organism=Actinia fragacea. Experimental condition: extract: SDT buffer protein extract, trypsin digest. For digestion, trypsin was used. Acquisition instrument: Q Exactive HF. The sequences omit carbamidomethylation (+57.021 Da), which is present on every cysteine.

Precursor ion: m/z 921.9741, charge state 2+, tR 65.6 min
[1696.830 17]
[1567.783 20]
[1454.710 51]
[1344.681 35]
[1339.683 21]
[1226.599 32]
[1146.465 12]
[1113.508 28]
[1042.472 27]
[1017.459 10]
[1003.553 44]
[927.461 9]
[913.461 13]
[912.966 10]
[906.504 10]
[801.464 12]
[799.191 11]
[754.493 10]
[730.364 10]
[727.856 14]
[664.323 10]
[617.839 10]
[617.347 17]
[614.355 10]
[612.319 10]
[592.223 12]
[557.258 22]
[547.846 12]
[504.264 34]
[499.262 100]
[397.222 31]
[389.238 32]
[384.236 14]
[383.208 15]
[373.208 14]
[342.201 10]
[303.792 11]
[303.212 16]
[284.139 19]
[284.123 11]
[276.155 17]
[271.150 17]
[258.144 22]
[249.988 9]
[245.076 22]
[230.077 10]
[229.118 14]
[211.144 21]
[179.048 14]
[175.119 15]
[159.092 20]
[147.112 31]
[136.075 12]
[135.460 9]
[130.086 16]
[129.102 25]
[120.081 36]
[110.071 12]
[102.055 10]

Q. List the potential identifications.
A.
* NRLN[+0.9840]GELEDALIDLEK - 99%

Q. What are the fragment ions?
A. 102.06 imm E; 129.10 y1-H2O+; 130.09 y1-NH3+; 147.11 y1+; 229.12 int(LN[+0.9840]); 245.08 int(ED); 258.14 y2-H2O+; 271.15 b2+; 276.16 y2+; 342.20 int(LID); 384.24 b3+; 389.24 y3+; 499.26 b4+; 504.26 y4+; 557.26 b10++; 617.35 y5+; 664.32 y12-NH3++; 727.86 b13++; 730.36 y13++; 801.46 y7+; 912.97 parent-H2O++; 913.46 parent-NH3++; 927.46 b8+; 1042.47 b9+; 1113.51 b10+; 1226.60 b11+; 1339.68 b12+; 1344.68 y12+; 1454.71 b13+; 1567.78 b14+; 1696.83 b15+